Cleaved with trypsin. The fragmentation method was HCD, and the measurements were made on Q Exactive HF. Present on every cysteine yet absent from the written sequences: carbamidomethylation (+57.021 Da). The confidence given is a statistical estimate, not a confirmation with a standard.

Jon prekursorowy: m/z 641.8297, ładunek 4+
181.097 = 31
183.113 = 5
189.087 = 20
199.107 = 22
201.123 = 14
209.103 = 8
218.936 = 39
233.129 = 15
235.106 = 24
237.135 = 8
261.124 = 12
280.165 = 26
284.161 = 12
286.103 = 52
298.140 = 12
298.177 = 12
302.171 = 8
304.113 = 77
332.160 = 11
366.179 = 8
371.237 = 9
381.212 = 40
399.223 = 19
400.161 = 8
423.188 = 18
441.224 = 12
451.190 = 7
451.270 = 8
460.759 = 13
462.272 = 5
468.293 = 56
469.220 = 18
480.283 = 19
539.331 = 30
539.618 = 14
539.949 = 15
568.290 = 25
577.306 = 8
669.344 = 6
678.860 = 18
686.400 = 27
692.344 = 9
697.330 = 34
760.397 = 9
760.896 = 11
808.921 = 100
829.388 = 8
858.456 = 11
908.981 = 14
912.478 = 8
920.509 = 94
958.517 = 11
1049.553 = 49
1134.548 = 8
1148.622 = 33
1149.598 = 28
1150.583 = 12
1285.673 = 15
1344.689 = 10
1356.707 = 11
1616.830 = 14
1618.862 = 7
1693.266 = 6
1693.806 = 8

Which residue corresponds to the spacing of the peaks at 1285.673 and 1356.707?
The gap comes to 71.034. The residue that fits is alanine (A), residue mass 71.037.

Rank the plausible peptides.
TSDFPTVTVPYAHVEPHFAPPVR [confident, 99%]

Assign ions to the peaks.
181.10 is int(PT-H2O), 183.11 is int(TV-H2O), 189.09 is b(2), 199.11 is int(PT), 201.12 is int(TV), 209.10 is int(AH), 233.13 is int(PY-CO), 235.11 is int(YA), 237.14 is int(HV), 261.12 is int(PY), 280.17 is int(PTV-H2O), 284.16 is int(TVT-H2O), 286.10 is b(3)-H2O, 298.18 is int(PTV), 302.17 is int(TVT), 304.11 is b(3), 332.16 is int(PYA), 366.18 is int(HVE), 371.24 is y(3), 399.22 is int(PTVT), 423.19 is a(4), 451.19 is b(4), 451.27 is y(4)-NH3, 460.76 is y(8)++, 468.29 is y(4), 469.22 is int(PYAH), 539.33 is y(5), 539.62 is y(14)+++, 539.95 is y(14)+++ 13C, 568.29 is int(PYAHV), 678.86 is y(12)++, 686.40 is y(6), 697.33 is int(PYAHVE), 760.40 is y(13)++, 760.90 is y(13)++ 13C, 808.92 is y(14)++, 858.46 is y(15)++, 908.98 is y(16)++, 920.51 is y(8), 958.52 is y(17)++, 1049.55 is y(9), 1148.62 is y(10), 1285.67 is y(11), 1356.71 is y(12), 1616.83 is y(14)

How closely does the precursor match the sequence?
The theoretical value, m/z 641.8288, yields a relative error of +1.5 ppm.

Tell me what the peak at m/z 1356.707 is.
The signal at m/z 1356.707 is annotated y(12): the last 12 residues (AHVEPHFAPPVR), charge 1+.